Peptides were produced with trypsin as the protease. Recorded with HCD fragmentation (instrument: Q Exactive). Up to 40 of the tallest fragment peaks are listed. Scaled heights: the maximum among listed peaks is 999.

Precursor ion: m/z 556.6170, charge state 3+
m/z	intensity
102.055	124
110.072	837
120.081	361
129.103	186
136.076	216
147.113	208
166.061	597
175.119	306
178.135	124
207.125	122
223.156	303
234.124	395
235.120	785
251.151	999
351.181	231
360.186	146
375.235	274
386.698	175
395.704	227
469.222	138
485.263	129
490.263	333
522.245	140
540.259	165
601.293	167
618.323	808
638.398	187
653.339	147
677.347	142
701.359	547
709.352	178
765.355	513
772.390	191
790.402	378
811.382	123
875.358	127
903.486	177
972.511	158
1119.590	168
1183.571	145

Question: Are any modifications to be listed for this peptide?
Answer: Yes - oxidation on M9.

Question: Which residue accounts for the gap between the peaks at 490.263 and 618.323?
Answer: Gap 128.060: glutamine (Q), residue mass 128.059.

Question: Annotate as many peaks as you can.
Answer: 175.119: y1 +R | 375.235: y3 +TV | 490.263: y4 +D | 618.323: y5 +Q | 765.355: y6 +M[+15.9949] | 1183.571: y10 | 709.352: y12 2+ +PH | 251.151: b2 +LH | 485.263: b4 +PH | 360.186: b6 2+ +FS | 790.402: b7 +A | 395.704: b7 2+ | 903.486: b8 +I | 601.293: y5-NH3 | 972.511: y9-CH4SO | 677.347: y12-CH4SO 2+ | 701.359: b6-H2O | 351.181: b6-H2O 2+ | 772.390: b7-H2O | 386.698: b7-H2O 2+ | 223.156: a2 | 207.125: int. HP-CO | 235.120: int. HP | 469.222: int. PHFS | 540.259: int. PHFSA | 653.339: int. PHFSAI | 110.072: immonium H | 120.081: immonium F

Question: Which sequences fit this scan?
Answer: {"LHPHFSAIM[+15.9949]QDTVR": "99%"}

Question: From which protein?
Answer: Hexokinase-2 (HK2, A0A8V0ZAR2, Gallus gallus), residues 1200 to 1213.

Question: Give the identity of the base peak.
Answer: The peak at m/z 251.151 is the ion b2, which here means the first 2 residues (LH), charge 1+.